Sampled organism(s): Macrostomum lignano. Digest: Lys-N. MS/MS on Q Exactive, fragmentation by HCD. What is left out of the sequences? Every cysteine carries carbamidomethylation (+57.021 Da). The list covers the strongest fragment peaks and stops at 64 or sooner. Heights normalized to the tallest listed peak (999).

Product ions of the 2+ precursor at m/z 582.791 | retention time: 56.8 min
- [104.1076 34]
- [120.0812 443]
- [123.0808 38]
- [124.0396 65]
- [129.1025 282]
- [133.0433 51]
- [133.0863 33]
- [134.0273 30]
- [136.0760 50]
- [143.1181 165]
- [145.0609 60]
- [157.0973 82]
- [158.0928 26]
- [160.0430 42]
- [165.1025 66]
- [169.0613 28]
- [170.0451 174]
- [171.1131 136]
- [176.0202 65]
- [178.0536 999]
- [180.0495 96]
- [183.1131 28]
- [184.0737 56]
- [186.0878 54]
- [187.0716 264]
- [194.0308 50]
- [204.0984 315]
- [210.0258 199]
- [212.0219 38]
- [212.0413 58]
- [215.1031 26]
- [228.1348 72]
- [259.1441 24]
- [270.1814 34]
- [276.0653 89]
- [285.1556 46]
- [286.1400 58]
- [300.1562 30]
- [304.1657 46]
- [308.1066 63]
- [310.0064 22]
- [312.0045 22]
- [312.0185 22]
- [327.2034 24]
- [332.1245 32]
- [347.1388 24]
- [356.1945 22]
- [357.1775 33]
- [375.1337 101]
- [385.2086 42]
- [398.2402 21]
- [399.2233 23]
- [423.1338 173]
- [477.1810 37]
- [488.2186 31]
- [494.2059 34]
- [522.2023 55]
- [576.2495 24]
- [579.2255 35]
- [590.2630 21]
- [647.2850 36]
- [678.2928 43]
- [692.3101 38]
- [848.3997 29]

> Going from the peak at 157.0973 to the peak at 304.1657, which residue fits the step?
The separation is 147.0684, consistent with phenylalanine (F) at residue mass 147.0684.

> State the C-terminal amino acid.
A, that is, alanine.

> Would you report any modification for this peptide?
The answer is no.

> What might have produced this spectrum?
GVFCDVLGLNA
Reliability: 99%

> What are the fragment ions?
120.0812 = imm. F | 129.1025 = a2 | 133.0433 = imm. C(cam) | 157.0973 = b2 | 186.0878 = y2-H2O | 187.0716 = y2-NH3 | 204.0984 = y2 | 270.1814 = internal-VLG | 285.1556 = internal-GLN | 300.1562 = y3-NH3 | 304.1657 = b3 | 356.1945 = y4-H2O | 357.1775 = y4-NH3 | 375.1337 = internal-CDV | 385.2086 = internal-DVLG | 398.2402 = internal-LGLN | 423.1338 = internal-FCD | 488.2186 = internal-CDVL | 522.2023 = internal-VFCD | 579.2255 = b5 | 678.2928 = b6 | 848.3997 = b8

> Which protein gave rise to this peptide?
EF-hand domain-containing protein (A0A1I8GCD0), residues 56 to 66.

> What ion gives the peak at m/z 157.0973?
Ion b2 is the peak at m/z 157.0973: the first 2 residues (GV), charge 1+.

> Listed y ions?
y2.

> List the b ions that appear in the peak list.
b2, b3, b5, b6 and b8.